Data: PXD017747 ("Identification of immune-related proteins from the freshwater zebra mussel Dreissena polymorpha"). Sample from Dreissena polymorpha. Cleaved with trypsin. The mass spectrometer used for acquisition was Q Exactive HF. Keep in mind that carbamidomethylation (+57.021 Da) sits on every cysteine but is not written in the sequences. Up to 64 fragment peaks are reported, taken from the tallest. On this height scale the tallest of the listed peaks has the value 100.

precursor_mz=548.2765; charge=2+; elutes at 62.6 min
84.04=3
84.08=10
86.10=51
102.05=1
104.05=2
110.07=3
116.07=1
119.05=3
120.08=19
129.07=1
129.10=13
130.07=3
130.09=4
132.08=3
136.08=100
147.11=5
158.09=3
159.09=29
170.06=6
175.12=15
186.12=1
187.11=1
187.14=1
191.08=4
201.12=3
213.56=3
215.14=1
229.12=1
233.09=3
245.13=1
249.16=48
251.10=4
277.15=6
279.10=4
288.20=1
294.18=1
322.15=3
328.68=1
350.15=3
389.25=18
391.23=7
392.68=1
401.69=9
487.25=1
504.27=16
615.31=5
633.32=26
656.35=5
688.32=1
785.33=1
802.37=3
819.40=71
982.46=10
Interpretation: LYWEDTLR, 0.99
Mods: none; Molecular formula: C51H74N12O15; Calculated monoisotopic mass: 1094.5397 Da; Share of listed intensity explained: 78%; Bonds covered: 7 of 7; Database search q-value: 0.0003; Neutral mass: 1094.538 Da; Order taken from the database: none
Peak annotations: {"84.04": "E-H2O immonium", "86.10": "L/I immonium", "102.05": "E immonium", "136.08": "Y immonium", "158.09": "y1-NH3", "159.09": "W immonium", "175.12": "y1", "187.14": "TL-CO internal", "215.14": "TL internal", "249.16": "a2", "277.15": "b2", "288.20": "y2", "322.15": "YW-CO internal", "350.15": "YW internal", "389.25": "y3", "401.69": "y6-NH3++", "487.25": "y4-NH3", "504.27": "y4", "615.31": "y5-H2O", "633.32": "y5", "802.37": "y6-NH3", "819.40": "y6", "982.46": "y7"}